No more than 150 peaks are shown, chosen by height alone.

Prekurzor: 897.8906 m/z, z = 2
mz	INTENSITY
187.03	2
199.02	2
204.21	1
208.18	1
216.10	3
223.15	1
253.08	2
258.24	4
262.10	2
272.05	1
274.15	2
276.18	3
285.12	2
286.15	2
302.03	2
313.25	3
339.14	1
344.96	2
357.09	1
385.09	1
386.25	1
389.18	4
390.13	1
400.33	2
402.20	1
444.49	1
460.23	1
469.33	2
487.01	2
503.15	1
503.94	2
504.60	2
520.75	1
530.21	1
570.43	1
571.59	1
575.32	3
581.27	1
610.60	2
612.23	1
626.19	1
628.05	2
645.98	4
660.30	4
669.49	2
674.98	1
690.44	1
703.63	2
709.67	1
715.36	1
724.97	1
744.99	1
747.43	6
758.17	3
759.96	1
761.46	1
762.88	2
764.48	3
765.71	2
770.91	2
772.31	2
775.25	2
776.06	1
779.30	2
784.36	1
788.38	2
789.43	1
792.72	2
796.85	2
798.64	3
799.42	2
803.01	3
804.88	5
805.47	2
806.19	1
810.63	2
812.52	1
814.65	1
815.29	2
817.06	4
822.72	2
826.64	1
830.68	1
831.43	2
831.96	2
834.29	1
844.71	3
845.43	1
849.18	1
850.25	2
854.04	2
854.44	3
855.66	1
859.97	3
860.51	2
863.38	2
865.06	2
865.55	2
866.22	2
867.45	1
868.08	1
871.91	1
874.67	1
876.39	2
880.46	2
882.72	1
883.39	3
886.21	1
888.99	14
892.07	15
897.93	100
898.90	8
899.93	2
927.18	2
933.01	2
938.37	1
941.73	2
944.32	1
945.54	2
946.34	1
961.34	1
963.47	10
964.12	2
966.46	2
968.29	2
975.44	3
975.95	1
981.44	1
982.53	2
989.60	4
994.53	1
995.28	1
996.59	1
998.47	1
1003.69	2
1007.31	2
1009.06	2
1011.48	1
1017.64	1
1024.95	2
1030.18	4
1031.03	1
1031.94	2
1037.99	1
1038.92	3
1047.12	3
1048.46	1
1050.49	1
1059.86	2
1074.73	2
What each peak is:
888.99  p-H2O++
963.47  y8
747.43  y13++
804.88  y14++
660.30  y5
389.18  b3
276.18  y2
302.03  b2
274.15  a2
775.25  y6
390.13  b3 isotope
Suggested sequence: WDSDAAWGMDRVEEK
Match confidence: 99%
Theoretical neutral mass: 1793.7679 Da
Mass error: -0.7 ppm
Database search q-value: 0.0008
Taxon: Mus musculus

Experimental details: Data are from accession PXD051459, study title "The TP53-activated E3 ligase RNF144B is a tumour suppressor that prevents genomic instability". The analysed material came from Mus musculus. The study asks which proteins the TP53 target E3 ubiquitin ligase RNF144B controls during suppression of transformation. Oncogene-expressing (E1A and HRas G12V) mouse embryonic fibroblasts carrying a control shRNA against Renilla luciferase or an shRNA against Rnf144b were compared by label-free steady-state proteomics in three biological replicates each. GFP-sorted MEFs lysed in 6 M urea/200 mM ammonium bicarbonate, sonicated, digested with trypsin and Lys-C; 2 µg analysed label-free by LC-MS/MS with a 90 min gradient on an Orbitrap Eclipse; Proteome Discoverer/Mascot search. The sample: material: oncogene-expressing (E1A, HRas G12V) mouse embryonic fibroblasts; genotype: control shRNA (Renilla); medium: DMEM with 10% FBS. Protein cleavage by trypsin. Instrument used: Orbitrap Eclipse. Fragmentation used: HCD. The fragment scans are low resolution (about ±0.5 m/z).